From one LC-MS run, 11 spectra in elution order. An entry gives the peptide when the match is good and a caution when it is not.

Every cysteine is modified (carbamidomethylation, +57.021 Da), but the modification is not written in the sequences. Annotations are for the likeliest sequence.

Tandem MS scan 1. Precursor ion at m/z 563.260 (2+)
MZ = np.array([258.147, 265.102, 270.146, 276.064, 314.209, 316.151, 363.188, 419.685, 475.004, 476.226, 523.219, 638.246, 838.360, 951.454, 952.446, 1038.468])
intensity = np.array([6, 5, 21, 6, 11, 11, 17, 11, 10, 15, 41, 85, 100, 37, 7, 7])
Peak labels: 363.188 is y3 +SEK | 523.219 is y4 +C | 638.246 is y5 +D | 838.360 is y6 +K[Lactyl] | 419.685 is y6 2+ | 951.454 is y7 +L | 476.226 is y7 2+ | 1038.468 is y8 +S | 258.147 is y2-H2O | 270.146 is b3-H2O | 276.064 is internal-DC | 314.209 is internal-LK[Lactyl] | 316.151 is internal-K[Lactyl]D
Top candidate: SSLK[Lactyl]DCSEK
Conf.: 0.90
Explained intensity: 94% | Protein match: Zinc finger and BTB domain-containing protein 21 (ZBTB21, Q9ULJ3)

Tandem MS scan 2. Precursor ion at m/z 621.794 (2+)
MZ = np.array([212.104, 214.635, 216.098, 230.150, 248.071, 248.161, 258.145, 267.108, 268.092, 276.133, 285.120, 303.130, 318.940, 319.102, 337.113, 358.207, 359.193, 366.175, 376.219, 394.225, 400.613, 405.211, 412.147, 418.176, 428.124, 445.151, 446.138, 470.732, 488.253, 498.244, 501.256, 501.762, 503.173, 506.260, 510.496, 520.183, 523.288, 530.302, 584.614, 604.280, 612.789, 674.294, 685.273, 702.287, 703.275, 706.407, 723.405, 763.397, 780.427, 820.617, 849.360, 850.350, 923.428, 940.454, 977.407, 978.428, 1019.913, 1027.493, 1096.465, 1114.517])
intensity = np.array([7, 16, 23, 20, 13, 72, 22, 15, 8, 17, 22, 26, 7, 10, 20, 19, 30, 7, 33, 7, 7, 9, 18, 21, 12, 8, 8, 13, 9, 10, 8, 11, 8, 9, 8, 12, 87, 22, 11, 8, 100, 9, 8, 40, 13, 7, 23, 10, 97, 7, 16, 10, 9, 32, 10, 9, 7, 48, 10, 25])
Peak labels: 248.161 is y2 +TK | 376.219 is y3 +Q | 523.288 is y4 +F | 723.405 is y5 +K[Lactyl] | 780.427 is y6 +G | 940.454 is y7 +C | 470.732 is y7 2+ | 1027.493 is y8 +S | 1114.517 is y9 +S | 216.098 is b2 +QS | 303.130 is b3 +S | 520.183 is b5 +CG | 1096.465 is b9 | 230.150 is y2-H2O | 358.207 is y3-H2O | 359.193 is y3-NH3 | 506.260 is y4-NH3 | 763.397 is y6-NH3 | 923.428 is y7-NH3 | 285.120 is b3-H2O | 445.151 is b4-H2O | 446.138 is b4-NH3 | 702.287 is b6-H2O | 703.275 is b6-NH3 | 849.360 is b7-H2O | 850.350 is b7-NH3 | 977.407 is b8-H2O | 612.789 is precursor-H2O 2+ | 248.071 is internal-SC | 258.145 is internal-GK[Lactyl] | 276.133 is internal-FQ | 405.211 is internal-GK[Lactyl]F | 418.176 is internal-CGK[Lactyl]
Top candidate: QSSCGK[Lactyl]FQTK
Conf.: 0.75
Not ruled out: none of these - 0.25

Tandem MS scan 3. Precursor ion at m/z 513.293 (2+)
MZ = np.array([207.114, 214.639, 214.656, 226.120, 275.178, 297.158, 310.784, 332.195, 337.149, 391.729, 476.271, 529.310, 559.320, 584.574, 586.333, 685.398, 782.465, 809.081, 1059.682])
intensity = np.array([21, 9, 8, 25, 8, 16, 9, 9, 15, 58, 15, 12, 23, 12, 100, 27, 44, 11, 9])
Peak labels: 529.310 is y4 | 586.333 is y5 +G | 685.398 is y6 +V | 782.465 is y7 +P | 391.729 is y7 2+ | 226.120 is b3-H2O
Top candidate: ATAPVGGPK[Lactyl]R
Conf.: 0.35
Not ruled out: none of these - 0.65

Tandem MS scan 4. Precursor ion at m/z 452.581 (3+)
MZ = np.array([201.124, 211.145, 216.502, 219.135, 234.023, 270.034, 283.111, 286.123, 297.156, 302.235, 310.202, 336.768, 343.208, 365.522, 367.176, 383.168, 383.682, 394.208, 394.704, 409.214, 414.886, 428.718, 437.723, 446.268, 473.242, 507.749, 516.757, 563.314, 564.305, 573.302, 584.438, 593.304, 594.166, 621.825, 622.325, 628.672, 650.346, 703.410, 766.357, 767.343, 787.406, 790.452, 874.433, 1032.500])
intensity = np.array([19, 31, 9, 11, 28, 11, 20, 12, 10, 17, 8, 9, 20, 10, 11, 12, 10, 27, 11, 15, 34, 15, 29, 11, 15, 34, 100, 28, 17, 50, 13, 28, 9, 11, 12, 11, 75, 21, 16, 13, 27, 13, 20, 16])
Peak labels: 563.314 is y4 | 650.346 is y5 +S | 787.406 is y6 +H | 394.208 is y6 2+ | 874.433 is y7 +S | 437.723 is y7 2+ | 473.242 is y8 2+ +A | 1032.500 is y9 +S | 516.757 is y9 2+ | 573.302 is y10 2+ +I | 621.825 is y11 2+ +P | 414.886 is y11 3+ | 211.145 is b2 +LP | 428.718 is y7-H2O 2+ | 507.749 is y9-H2O 2+ | 201.124 is internal-IS | 383.168 is internal-SASH | 593.304 is internal-PISASH | 622.325 is y11 2+ isotope
Top candidate: LPISASHSSK[Lactyl]TR
Conf.: 0.65
Not ruled out: none of these - 0.35

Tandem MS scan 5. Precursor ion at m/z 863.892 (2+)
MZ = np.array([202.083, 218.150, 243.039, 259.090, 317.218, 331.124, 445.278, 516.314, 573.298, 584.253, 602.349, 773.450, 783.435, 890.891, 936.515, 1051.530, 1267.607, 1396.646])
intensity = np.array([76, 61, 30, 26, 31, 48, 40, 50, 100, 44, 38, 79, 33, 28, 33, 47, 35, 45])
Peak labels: 218.150 is y2 +AK | 317.218 is y3 +V | 445.278 is y4 +Q | 516.314 is y5 +A | 773.450 is y7 +GK[Lactyl] | 936.515 is y8 +Y | 1051.530 is y9 +D | 1267.607 is y11 +TD | 1396.646 is y12 +E | 202.083 is b2 +SN | 331.124 is b3 +E | 259.090 is internal-EE
Top candidate: SNEETDDYGK[Lactyl]AQVAK
Conf.: 0.90
Explained intensity: 68% | Protein match: Cyclin-dependent kinase 12 (CDK12, Q9NYV4)

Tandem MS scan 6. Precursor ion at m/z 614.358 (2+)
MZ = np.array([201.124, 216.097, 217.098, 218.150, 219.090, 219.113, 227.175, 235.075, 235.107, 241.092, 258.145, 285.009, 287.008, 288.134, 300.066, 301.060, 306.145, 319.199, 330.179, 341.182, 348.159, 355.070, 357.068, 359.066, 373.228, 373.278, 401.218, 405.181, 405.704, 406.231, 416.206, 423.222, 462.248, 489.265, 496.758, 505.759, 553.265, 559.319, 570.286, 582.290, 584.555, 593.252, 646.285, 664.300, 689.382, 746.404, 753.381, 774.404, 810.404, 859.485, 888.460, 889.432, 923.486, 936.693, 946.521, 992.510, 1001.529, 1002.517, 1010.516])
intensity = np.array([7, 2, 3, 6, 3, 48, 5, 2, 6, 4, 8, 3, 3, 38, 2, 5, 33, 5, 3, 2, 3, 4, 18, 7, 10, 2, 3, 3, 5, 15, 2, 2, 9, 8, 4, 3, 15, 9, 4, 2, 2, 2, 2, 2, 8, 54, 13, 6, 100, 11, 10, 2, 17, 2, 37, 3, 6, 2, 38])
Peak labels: 559.319 is y4 | 774.404 is y6 +SQ | 888.460 is y7 +N | 1001.529 is y8 +I | 227.175 is b2 +LL
Top candidate: LLINSQPK[Lactyl]SR
Conf.: 0.30
Not ruled out: none of these - 0.70

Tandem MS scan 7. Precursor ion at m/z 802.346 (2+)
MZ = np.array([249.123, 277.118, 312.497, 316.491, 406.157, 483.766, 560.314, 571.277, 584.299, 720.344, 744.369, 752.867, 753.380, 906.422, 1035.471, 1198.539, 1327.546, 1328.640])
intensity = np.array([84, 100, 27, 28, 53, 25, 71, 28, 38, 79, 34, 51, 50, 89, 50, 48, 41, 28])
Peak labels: 560.314 is y4 | 720.344 is y5 +C | 906.422 is y6 +W | 1035.471 is y7 +E | 1198.539 is y8 +Y | 277.118 is b2 +FE | 406.157 is b3 +E | 249.123 is a2
Top candidate: FEEYEWCGQK[Lactyl]R
Conf.: 0.75
Not ruled out: none of these - 0.25

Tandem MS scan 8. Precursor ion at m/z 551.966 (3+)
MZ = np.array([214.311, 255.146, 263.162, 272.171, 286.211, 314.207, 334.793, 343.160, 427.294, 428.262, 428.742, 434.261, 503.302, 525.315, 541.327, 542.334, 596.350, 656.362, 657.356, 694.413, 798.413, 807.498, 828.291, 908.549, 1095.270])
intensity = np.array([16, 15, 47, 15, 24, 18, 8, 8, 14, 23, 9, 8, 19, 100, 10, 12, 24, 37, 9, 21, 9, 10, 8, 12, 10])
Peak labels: 272.171 is y2 +PR | 428.262 is y4 +GV | 525.315 is y5 +P | 263.162 is y5 2+ | 596.350 is y6 +A | 798.413 is y8 +SD | 314.207 is b2 +K[Lactyl]I | 427.294 is b3 +L | 541.327 is b4 +N | 656.362 is b5 +D | 428.742 is b7 2+ +LS | 255.146 is y2-NH3 | 286.211 is a2 | 343.160 is internal-LND
Top candidate: K[Lactyl]ILNDLSSDAPGVPR
Conf.: 0.90
Explained intensity: 73% | Protein match: Cyclic AMP-responsive element-binding protein 1 (CREB1, P16220)

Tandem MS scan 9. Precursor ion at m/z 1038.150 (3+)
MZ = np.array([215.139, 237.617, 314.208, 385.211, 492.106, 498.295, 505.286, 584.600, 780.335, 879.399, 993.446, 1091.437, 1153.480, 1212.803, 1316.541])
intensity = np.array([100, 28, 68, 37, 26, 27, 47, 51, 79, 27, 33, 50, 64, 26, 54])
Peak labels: 505.286 is y4 | 780.335 is y6 +CD | 879.399 is y7 +V | 993.446 is y8 +N | 1153.480 is y9 +C | 1316.541 is y10 +Y | 1091.437 is y18 2+ | 215.139 is b2 +TI | 314.208 is b3 +V
Top candidate: TIVITK[Lactyl]TTPQSEM[Oxidation]GGYYCNVCDCVVK as its M+1 isotope
Conf.: 0.40
Not ruled out: none of these - 0.60

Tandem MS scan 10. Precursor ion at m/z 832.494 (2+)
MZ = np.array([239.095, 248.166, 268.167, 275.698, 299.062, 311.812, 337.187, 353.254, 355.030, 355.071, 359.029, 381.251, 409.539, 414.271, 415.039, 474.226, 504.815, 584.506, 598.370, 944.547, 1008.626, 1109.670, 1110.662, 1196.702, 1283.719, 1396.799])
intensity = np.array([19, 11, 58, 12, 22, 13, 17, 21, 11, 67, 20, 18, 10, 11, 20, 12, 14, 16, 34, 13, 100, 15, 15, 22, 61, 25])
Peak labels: 598.370 is y6 | 1008.626 is y9 +PK[Lactyl]L | 504.815 is y9 2+ | 1109.670 is y10 +T | 1196.702 is y11 +S | 1283.719 is y12 +S | 1396.799 is y13 +I | 268.167 is b3 +APV | 381.251 is b4 +I | 353.254 is a4
Top candidate: APVISSTPK[Lactyl]LPALAAR
Conf.: 0.40
Not ruled out: none of these - 0.60

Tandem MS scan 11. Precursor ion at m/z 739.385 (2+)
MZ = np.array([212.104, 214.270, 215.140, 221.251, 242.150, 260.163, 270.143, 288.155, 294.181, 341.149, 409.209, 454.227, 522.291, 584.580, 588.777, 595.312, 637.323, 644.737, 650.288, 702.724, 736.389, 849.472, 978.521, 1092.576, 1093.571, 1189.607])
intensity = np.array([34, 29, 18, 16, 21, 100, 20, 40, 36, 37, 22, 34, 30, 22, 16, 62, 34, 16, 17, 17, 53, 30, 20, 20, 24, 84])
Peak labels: 294.181 is y2 +FK | 522.291 is y4 +DL | 637.323 is y5 +D | 736.389 is y6 +V | 849.472 is y7 +L | 978.521 is y8 +E | 1092.576 is y9 +N | 1189.607 is y10 +P | 595.312 is y10 2+ | 288.155 is b2 +K[Lactyl]S | 270.143 is b2-H2O | 260.163 is a2 | 212.104 is internal-PN | 341.149 is internal-PNE | 454.227 is internal-PNEL | 1093.571 is y9 isotope
Top candidate: K[Lactyl]SPNELVDDLFK as its M+1 isotope
Conf.: 0.90
Explained intensity: 77% | Protein match: NSFL1 cofactor p47 (NSFL1C, Q9UNZ2)

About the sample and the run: Derived from Homo sapiens. Experimental condition: strain: HepG2; material: cells; health: hepatoblastoma; genotype: SIRT1 knockout; extract: lysine lactylation peptide enrichment (pan anti-Kla). Proteins were proteolysed with trypsin. Acquired on Q Exactive HF with HCD.